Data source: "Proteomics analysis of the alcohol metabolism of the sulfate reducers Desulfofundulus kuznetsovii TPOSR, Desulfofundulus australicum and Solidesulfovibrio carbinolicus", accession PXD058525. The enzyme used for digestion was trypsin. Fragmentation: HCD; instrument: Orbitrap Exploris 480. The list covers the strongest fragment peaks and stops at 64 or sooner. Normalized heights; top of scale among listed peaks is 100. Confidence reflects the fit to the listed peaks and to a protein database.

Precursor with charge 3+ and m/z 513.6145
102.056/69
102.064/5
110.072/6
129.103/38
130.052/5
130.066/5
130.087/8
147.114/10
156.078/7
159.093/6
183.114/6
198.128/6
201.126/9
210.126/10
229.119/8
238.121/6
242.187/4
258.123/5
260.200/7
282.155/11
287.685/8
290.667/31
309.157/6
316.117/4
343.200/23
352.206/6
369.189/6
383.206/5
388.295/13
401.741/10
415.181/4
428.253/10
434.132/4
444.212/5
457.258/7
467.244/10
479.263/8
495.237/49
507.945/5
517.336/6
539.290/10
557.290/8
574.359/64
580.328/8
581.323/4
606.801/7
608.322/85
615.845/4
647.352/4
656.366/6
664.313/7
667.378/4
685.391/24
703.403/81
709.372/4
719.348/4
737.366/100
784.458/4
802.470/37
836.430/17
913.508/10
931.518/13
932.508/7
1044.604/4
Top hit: GT(-h2o)PAWLEVEGEKLK (confidence 0.85) / other (confidence 0.15)
Molecular formula: C71H111N17O21
Calculated mass: 1537.8140 Da
Mass error: +5.0 ppm
Bonds covered: 11 of 13
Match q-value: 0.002
Protein: Small ribosomal subunit protein uS4 (rpsD, A0A4P6HSP9)
Position in protein: 168-181
Measured neutral mass: 1537.822 Da
Order not shown by the fragments: G1-P3
Fragment annotation: 737.37 = b7 | 608.32 = b6 | 703.40 = y6 | 102.06 = immonium E | 574.36 = y5 | 495.24 = b5 | 129.10 = y1-H2O | 802.47 = y7 | 685.39 = y6-H2O | 343.20 = y6-H2O++ | 836.43 = b8 | 931.52 = y8 | 388.30 = y3 | 147.11 = y1 | 428.25 = int GEKL | 913.51 = y8-H2O | 467.24 = a5 | 210.13 = a3 | 401.74 = y7++ | 201.13 = int EV-CO | 229.12 = int EV | 287.69 = y5++ | 580.33 = a6 | 130.09 = y1-NH3 | 260.20 = y2 | 457.26 = y8-H2O++ | 517.34 = y4 | 238.12 = b3 | 309.16 = b4 | 352.21 = y6++ | 159.09 = immonium W | 444.21 = int EGEK | 258.12 = int AW | 507.95 = prec-NH3+++ | 719.35 = b7-H2O | 242.19 = y2-H2O | 709.37 = a7 | 1044.60 = y9 | 784.46 = y7-H2O | 316.12 = int EGE | 615.85 = y10++